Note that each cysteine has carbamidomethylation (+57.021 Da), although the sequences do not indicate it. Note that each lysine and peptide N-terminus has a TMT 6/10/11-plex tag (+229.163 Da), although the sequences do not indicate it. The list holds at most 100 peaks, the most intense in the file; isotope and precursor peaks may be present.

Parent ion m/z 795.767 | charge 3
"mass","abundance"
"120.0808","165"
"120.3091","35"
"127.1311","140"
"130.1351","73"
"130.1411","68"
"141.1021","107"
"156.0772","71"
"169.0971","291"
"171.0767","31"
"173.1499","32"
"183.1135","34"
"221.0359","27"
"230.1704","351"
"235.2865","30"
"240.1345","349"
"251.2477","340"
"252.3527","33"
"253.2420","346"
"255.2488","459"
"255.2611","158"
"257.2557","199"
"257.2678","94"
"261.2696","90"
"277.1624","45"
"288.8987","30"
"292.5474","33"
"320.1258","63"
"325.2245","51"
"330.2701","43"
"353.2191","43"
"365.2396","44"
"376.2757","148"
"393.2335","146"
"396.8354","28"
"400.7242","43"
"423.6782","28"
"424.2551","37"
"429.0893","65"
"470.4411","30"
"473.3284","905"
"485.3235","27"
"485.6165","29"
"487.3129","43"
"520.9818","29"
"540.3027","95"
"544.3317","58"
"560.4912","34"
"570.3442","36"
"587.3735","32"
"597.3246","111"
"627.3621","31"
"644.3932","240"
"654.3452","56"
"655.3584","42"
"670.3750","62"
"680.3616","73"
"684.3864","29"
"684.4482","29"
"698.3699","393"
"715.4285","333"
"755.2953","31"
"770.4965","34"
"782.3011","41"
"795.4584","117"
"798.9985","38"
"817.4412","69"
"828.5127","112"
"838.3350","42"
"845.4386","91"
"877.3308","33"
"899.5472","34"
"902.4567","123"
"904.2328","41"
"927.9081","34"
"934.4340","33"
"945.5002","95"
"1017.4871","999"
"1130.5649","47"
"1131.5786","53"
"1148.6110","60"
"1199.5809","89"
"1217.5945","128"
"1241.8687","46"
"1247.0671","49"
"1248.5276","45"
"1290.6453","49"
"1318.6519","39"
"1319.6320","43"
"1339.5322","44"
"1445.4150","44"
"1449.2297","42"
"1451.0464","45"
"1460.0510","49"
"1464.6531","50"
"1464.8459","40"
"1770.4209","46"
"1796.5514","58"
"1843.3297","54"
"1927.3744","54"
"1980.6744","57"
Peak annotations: 1017.4871 = b_7, 473.3284 = y_2, 698.3699 = b_4, 230.1704 = cleaved tag, 240.1345 = internal PAA, 715.4285 = y_5, 169.0971 = internal PA, 644.3932 = y_4, 120.0808 = immonium F, 376.2757 = y_1, 393.2335 = b_1, 127.1311 = reporter, 1217.5945 = b_9, 902.4567 = b_6, 828.5127 = y_6, 597.3246 = b_3, 141.1021 = internal PA-CO, 540.3027 = b_2, 845.4386 = b_5, 130.1351 = reporter, 680.3616 = b_4-H2O, 817.4412 = a_5, 130.1411 = reporter, 320.1258 = internal FGD, 670.3750 = a_4, 1130.5649 = b_8, 365.2396 = a_1, 353.2191 = internal PAAI, 1318.6519 = b_10, 424.2551 = internal PAAIA, 570.3442 = y_3-NH3, 899.5472 = y_7, 587.3735 = y_3, 627.3621 = y_4-NH3
Peptide matches: {"YFGTFGDLSTPAAIAGNPK": 0.99}
Theoretical neutral mass: 2384.2782 Da; Explained intensity: 58%; Cleavages seen: 17 of 18; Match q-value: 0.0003; Source protein: Hemoglobin subunit epsilon 1 (A0A3Q2D152); Position in protein: 42-60; Observed mass: 2384.279 Da; Residues the ladder does not order: P11-A12

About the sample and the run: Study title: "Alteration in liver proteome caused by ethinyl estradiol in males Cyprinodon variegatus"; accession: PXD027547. The material is from Cyprinodon variegatus. The sample: run type: fraction series; material: liver; sex: male; TMT mix: 5 ethinyl estradiol 100 ng/L pools and 5 solvent control (DMSO) pools; time: 7 days exposure. Proteins were digested with trypsin. Spectra were acquired on LTQ Orbitrap Elite.